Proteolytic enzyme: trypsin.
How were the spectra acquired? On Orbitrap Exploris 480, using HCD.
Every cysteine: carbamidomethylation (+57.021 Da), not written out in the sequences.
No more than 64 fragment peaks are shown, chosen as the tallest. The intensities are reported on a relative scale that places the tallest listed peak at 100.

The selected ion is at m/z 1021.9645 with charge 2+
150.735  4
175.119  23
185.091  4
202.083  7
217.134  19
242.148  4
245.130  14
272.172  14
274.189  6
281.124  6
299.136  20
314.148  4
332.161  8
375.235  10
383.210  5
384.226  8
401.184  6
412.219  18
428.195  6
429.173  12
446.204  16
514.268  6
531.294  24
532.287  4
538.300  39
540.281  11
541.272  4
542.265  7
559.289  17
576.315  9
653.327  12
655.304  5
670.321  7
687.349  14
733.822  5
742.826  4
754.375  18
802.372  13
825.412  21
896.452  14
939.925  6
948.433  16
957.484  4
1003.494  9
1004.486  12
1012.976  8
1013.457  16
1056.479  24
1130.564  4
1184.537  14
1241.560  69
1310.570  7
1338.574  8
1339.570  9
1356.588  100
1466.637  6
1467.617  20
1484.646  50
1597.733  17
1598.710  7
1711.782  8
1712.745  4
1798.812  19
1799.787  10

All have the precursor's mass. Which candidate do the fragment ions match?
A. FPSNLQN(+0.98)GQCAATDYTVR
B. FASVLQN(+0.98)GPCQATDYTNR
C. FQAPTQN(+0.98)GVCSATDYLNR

Select A (FPSNLQN(+0.98)GQCAATDYTVR).

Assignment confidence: firm, 99%
Peak annotations:
mz,ion
175.12,y1
274.19,y2
375.24,y3
538.30,y4
653.33,y5
754.38,y6
825.41,y7
896.45,y8
1056.48,y9
1184.54,y10
1241.56,y11
1356.59,y12
1484.65,y13
742.83,y13^2+
1597.73,y14
1711.78,y15
1798.81,y16
948.43,y17^2+
245.13,b2
332.16,b3
446.20,b4
559.29,b5
687.35,b6
802.37,b7
1338.57,y12-H2O
1339.57,y12-NH3
1466.64,y13-H2O
1467.62,y13-NH3
733.82,y13-H2O^2+
939.93,y17-NH3^2+
314.15,b3-H2O
428.20,b4-H2O
429.17,b4-NH3
542.27,b5-NH3
670.32,b6-NH3
217.13,a2
531.29,a5
1013.46,precursor-NH3^2+
185.09,internal PS
202.08,internal SN
242.15,internal LQ
281.12,internal PSN-H2O
299.14,internal PSN
412.22,internal PSNL
540.28,internal PSNLQ
655.30,internal PSNLQN(+0.98)